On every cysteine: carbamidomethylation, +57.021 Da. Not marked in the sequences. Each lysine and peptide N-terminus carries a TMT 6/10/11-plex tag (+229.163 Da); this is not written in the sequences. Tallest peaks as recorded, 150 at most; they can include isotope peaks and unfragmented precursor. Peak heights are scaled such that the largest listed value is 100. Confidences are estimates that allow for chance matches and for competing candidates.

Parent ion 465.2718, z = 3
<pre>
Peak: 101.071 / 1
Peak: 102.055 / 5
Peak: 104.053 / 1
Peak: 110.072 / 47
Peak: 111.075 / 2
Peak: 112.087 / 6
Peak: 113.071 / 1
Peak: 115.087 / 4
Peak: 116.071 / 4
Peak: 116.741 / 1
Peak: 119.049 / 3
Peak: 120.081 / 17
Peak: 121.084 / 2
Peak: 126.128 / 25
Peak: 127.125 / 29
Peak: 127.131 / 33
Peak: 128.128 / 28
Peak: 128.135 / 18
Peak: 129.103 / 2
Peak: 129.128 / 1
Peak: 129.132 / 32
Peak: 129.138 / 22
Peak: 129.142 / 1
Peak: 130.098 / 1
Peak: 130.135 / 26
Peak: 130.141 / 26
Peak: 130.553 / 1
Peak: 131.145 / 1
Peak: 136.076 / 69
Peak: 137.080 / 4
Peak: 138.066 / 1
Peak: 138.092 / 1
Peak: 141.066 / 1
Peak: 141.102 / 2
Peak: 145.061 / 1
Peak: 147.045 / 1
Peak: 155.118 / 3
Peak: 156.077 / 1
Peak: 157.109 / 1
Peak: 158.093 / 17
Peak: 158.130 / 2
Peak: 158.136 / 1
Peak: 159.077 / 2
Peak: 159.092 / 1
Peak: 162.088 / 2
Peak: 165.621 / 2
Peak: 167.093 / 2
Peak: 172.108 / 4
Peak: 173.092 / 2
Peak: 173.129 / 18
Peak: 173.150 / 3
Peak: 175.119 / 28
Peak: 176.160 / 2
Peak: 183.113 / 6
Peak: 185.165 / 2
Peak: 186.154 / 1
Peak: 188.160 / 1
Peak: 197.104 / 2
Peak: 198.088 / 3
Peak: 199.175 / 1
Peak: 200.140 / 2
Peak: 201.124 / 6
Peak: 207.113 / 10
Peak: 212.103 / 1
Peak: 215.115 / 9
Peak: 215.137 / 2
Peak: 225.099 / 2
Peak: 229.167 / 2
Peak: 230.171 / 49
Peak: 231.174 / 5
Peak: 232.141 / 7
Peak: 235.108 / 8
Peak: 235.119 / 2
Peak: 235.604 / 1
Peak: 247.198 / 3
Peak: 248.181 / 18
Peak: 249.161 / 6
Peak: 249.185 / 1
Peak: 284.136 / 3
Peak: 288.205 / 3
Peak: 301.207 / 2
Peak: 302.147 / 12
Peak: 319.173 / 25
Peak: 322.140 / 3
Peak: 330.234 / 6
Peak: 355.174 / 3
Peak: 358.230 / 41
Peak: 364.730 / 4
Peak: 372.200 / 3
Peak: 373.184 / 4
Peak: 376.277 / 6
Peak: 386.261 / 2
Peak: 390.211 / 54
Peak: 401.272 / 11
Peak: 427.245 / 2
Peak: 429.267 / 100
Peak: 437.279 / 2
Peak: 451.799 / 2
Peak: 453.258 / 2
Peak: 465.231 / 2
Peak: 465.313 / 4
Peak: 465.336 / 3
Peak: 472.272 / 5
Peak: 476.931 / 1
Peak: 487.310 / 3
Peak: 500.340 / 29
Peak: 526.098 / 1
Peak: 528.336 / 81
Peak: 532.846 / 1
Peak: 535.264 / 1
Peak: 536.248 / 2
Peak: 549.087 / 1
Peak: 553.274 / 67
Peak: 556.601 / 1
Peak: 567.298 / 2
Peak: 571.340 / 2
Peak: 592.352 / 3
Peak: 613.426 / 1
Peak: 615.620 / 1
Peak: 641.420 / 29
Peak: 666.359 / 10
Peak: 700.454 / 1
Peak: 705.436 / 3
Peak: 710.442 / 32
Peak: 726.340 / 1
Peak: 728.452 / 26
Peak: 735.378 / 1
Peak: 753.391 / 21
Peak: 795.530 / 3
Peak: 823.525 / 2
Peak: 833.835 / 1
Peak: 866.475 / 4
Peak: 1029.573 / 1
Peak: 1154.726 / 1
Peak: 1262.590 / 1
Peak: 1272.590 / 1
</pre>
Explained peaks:
* 175.119 = y1 +R
* 232.141 = y2 +G
* 319.173 = y3 +S
* 390.211 = y4 +A
* 553.274 = y5 +Y
* 666.359 = y6 +L
* 753.391 = y7 +S
* 866.475 = y8 +L
* 358.230 = b1 +Q
* 429.267 = b2 +A
* 528.336 = b3 +V
* 641.420 = b4 +L
* 728.452 = b5 +S
* 157.109 = y1-18
* 158.093 = y1-17
* 215.115 = y2-17
* 302.147 = y3-17
* 372.200 = y4-18
* 373.184 = y4-17
* 535.264 = y5-18
* 536.248 = y5-17
* 735.378 = y7-18
* 710.442 = b5-18
* 823.525 = b6-18
* 330.234 = a1
* 401.272 = a2
* 500.340 = a3
* 613.426 = a4
* 700.454 = a5
* 141.066 = internal-AS-18
* 145.061 = internal-SG
* 159.077 = internal-AS
* 173.129 = internal-LS-28
* 183.113 = internal-LS-18
* 201.124 = internal-LS
* 207.113 = internal-YA-28
* 235.108 = internal-YA
* 322.140 = internal-YAS
* 101.071 = Q immonium
* 112.087 = R-17 immonium
* 136.076 = Y immonium
* 230.171 = cleaved tag
* 126.128 = reporter
* 127.125 = reporter
* 127.131 = reporter
* 128.128 = reporter
* 128.135 = reporter
* 129.128 = reporter
* 129.132 = reporter
* 129.138 = reporter
* 129.142 = reporter
* 130.135 = reporter
* 130.141 = reporter
* 131.145 = reporter
* 137.080 = Y immonium+i
* 231.174 = cleaved tag+i
Candidate: QAVLSLYASGR
Probability correct: 0.99
Mods: only the fixed ones | Theoretical neutral mass: 1392.7928 Da | Cleavages seen: 10 of 10 | Observed mass: 1392.794 Da

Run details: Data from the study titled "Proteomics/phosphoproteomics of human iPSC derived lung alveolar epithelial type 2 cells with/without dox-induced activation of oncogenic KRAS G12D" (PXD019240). Sample source (organism): Homo sapiens. Experimental condition: strain: iPSC line with NKX2-1 GFP and SFTPC tdTomato reporters; material: iPSC-derived alveolar epithelial type 2 cells; genotype: doxycycline-inducible KRAS G12D in AAVS1; extract: whole proteome; tmt mix: doxycycline vs vehicle. The protease here was trypsin. The spectra were recorded on Q Exactive HF-X. Fragments with a clear isotope pattern were recalculated as singly charged ions.